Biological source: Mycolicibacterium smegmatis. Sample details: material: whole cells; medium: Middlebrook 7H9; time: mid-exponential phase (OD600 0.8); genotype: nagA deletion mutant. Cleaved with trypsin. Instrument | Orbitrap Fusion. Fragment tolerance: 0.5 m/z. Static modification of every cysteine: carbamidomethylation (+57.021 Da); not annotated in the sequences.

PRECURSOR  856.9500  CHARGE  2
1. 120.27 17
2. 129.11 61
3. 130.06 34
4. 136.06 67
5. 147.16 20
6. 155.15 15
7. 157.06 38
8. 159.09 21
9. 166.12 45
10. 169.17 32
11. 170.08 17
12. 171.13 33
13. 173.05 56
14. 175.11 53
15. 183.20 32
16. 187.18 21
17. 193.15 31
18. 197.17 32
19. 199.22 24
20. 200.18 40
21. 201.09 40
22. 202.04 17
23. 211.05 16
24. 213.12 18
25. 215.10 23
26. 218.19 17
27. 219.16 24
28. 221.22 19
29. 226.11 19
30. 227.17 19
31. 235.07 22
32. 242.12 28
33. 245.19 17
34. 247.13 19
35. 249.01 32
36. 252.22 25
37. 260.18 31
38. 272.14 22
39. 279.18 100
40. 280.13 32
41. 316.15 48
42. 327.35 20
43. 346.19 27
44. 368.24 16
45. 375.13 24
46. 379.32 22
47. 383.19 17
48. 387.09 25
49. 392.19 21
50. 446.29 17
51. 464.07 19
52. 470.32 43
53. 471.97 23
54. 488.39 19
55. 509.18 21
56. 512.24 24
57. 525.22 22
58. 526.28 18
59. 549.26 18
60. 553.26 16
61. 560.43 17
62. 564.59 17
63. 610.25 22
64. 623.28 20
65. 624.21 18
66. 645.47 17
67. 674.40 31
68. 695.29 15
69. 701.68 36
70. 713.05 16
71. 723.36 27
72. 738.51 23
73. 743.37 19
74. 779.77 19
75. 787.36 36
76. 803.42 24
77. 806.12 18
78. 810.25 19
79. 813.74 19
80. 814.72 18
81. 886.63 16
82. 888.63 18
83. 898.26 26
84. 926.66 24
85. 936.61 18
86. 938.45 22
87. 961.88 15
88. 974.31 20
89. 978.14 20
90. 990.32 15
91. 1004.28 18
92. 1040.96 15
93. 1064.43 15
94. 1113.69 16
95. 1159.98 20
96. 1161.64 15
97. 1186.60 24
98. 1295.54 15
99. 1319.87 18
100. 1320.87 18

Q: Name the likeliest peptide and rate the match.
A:
1. TVDFYSNVLGM[+15.9949]PLIK [high, 99%]

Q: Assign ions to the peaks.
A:
y1-H2O+	129.11
Y immonium	136.06
y1+	147.16
a2+	173.05
b2-H2O+	183.20
b2+	201.09
y2+	260.18
b3+	316.15
y4+	470.32
y6+	674.40
b6-H2O+	695.29
y7+	787.36
y8+	886.63

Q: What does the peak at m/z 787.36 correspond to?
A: At m/z 787.36: y7+, corresponding to the last 7 residues (LGMPLIK), charge 1+.